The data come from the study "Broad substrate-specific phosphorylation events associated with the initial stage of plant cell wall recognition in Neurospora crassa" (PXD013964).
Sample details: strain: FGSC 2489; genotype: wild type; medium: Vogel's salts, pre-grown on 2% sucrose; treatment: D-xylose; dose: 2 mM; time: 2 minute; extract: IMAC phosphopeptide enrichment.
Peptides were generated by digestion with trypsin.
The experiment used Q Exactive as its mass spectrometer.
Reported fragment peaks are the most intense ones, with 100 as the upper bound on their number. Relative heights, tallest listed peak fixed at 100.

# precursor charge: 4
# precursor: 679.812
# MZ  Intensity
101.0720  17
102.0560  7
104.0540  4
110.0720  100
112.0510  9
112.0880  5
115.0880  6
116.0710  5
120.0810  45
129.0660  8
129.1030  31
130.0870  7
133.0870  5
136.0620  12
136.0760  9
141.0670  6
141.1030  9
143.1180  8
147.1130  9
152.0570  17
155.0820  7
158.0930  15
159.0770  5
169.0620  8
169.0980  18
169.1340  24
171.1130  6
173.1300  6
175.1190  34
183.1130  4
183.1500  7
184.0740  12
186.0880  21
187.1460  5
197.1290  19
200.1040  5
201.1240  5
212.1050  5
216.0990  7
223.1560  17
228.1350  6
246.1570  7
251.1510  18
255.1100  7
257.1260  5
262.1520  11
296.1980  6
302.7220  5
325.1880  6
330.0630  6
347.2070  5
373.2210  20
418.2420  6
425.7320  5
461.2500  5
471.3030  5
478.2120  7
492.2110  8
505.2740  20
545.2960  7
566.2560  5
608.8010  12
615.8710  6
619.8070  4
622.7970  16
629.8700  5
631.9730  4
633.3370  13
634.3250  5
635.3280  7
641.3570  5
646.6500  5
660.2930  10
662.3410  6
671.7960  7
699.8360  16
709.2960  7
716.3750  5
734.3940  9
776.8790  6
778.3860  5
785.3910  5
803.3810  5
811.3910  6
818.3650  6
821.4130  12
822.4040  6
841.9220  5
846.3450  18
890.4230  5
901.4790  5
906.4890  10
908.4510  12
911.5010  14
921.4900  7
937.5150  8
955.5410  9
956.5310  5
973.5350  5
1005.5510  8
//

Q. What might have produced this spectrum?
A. NHDRGPGS(ph)RDGIPGPGSASSTQSATAR, firm

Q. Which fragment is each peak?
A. y1 at 175.12, y2 at 246.16, y3 at 347.21, y4 at 418.24, y5 at 505.27, y6 at 633.34, y7 at 734.39, y8 at 821.41, y9 at 908.45, b3^2 at 184.07, b12^2 at 671.80, y1-NH3 at 158.09, y7-H2O at 716.38, y9-H2O at 890.42, b6-NH3 at 660.29, b11-H3PO4^2 at 566.26, b12-H3PO4^2 at 622.80, b14-H3PO4^2 at 699.84, b16-H3PO4^2 at 776.88, int(GPG) at 212.11, int(GSA) at 216.10, int(GIPG) at 325.19, imm(Q) at 101.07, imm(H) at 110.07, imm(R-NH3) at 112.09

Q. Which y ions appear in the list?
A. y1, y2, y3, y4, y5, y6, y7, y8 and y9.

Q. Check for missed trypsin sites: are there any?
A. 2 (after R4 and R9).